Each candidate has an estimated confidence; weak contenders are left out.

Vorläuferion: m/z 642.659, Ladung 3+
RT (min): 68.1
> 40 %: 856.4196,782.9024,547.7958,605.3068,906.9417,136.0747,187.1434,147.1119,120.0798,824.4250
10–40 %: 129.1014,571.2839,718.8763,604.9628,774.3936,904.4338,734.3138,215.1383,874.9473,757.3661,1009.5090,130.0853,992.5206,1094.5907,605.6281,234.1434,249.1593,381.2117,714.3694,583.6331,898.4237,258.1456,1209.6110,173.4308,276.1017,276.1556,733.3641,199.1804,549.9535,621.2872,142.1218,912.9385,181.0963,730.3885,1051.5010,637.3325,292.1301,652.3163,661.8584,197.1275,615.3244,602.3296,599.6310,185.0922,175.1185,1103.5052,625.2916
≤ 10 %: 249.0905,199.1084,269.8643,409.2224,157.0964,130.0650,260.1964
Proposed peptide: ITM[Oxidation]QNLN[Deamidated]DRLASYLEK
Reliability: 0.99
Calculated monoisotopic mass: 1924.9564 Da | Cleavages seen: 10 of 15 | Measured neutral mass: 1924.955 Da
Peak assignments: y1-H2O 129.1014; y1-NH3 130.0853; imm. Y 136.0747; y1 147.1119; a2 187.1434; b2-H2O 197.1275; b2 215.1383; int. TM[Oxidation] 249.0905; y2-H2O 258.1456; int. M[Oxidation]Q 276.1017; y2 276.1556; y9(2+) 547.7958; y14(3+) 571.2839; y15(3+) 604.9628; y10(2+) 605.3068; y11(2+) 661.8584; y12(2+) 718.8763; y13-NH3(2+) 774.3936; y13(2+) 782.9024; y14-CH4SO(2+) 824.4250; y14(2+) 856.4196; y15-CH4SO(2+) 874.9473; y15-NH3(2+) 898.4237; y15(2+) 906.9417; y9 1094.5907; b9 1103.5052; y10 1209.6110

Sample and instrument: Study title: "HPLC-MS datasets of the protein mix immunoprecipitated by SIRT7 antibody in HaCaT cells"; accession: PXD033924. The specimen is from Homo sapiens. Cleaved with trypsin. MS instrument: Orbitrap Fusion | fragmentation: HCD.